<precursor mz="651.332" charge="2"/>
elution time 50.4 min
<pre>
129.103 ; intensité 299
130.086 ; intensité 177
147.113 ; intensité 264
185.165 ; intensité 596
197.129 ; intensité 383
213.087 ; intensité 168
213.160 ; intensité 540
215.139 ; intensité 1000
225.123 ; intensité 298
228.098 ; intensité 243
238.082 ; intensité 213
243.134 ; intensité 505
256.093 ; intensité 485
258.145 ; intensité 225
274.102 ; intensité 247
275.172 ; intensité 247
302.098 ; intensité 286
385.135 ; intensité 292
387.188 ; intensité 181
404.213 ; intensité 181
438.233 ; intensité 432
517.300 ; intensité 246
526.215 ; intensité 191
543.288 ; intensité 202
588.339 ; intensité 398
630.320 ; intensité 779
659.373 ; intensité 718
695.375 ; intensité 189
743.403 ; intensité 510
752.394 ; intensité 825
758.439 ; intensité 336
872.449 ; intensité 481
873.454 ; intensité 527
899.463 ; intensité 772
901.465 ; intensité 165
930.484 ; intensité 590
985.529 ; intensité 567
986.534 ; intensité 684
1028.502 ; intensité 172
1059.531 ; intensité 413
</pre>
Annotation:
- 147.113: y(1)
- 404.213: y(3)
- 517.300: y(4)
- 588.339: y(5)
- 659.373: y(6)
- 758.439: y(7)
- 873.454: y(8)
- 930.484: y(9)
- 1059.531: y(10)
- 243.134: b(2)
- 129.103: y(1)-H2O
- 130.086: y(1)-NH3
- 258.145: y(2)-H2O
- 387.188: y(3)-NH3
- 225.123: b(2)-H2O
- 526.215: b(5)-H2O
- 215.139: a(2)
- 302.098: internal-EGD
Plausible peptides:
  ELEGDVAALQEK: firm
Modifications: none | Formula: C55H92N14O22 | Calculated mass: 1300.6511 Da | Matched intensity: 43% | Backbone bonds with an ion: 9 of 11 | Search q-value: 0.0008 | Source protein: Myosin phosphatase Rho-interacting protein (Mprip, Q5SWZ5) | Position in protein: 1932-1943 | Organism: Mus musculus | Observed mass: 1300.649 Da

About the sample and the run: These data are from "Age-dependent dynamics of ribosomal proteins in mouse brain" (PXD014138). The analysed material came from Mus musculus. Sample conditions: strain: CD-1 IGS. For digestion, trypsin was used. Instrument of acquisition: Orbitrap Fusion.